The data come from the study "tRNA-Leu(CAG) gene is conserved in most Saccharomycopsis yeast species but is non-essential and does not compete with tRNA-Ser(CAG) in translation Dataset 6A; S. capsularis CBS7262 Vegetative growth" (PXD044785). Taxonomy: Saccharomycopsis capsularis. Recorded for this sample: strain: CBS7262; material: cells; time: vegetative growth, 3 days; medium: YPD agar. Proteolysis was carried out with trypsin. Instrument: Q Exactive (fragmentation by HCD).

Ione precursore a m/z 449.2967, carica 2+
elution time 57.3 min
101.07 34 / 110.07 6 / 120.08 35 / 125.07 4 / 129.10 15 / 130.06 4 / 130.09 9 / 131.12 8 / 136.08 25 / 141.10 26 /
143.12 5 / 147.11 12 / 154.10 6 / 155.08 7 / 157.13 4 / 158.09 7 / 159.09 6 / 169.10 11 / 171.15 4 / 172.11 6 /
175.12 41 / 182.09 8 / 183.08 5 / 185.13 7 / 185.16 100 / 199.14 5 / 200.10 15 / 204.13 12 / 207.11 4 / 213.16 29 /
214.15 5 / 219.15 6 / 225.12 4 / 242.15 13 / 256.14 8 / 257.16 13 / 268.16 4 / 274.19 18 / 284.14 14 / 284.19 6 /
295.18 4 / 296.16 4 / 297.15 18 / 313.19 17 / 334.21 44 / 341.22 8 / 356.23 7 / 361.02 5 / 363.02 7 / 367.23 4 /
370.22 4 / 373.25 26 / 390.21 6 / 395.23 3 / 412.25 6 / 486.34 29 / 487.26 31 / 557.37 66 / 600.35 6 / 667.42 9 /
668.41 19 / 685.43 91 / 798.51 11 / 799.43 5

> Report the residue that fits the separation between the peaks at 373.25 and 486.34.
The distance between the peaks is 113.09, which fits the residue mass of leucine or isoleucine (L/I), 113.08.

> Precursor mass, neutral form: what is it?
Using (m/z − 1.00728) × 2, the mass is 896.579 Da.

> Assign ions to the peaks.
175.12 [y1 +R], 274.19 [y2 +V], 373.25 [y3 +V], 486.34 [y4 +I], 557.37 [y5 +A], 685.43 [y6 +Q], 798.51 [y7 +L], 213.16 [b2 +VL], 341.22 [b3 +Q], 412.25 [b4 +A], 158.09 [y1-NH3], 257.16 [y2-NH3], 356.23 [y3-NH3], 668.41 [y6-NH3], 395.23 [b4-NH3], 185.16 [a2], 157.13 [int(AI-CO)], 171.15 [int(VV-CO)], 172.11 [int(QA-CO)], 185.13 [int(AI)], 199.14 [int(VV)], 200.10 [int(QA)], 214.15 [int(LQ-CO)], 242.15 [int(LQ)], 284.19 [int(AIV)], 313.19 [int(LQA)], 101.07 [immonium Q]

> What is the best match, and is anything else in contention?
VLQAIVVR
How sure: 99%
Lower-ranked matches: none

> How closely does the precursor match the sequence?
-2.1 ppm, based on a calculated m/z of 449.2976.

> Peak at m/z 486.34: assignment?
The m/z 486.34 peak is y4, meaning the last 4 residues (IVVR), charge 1+.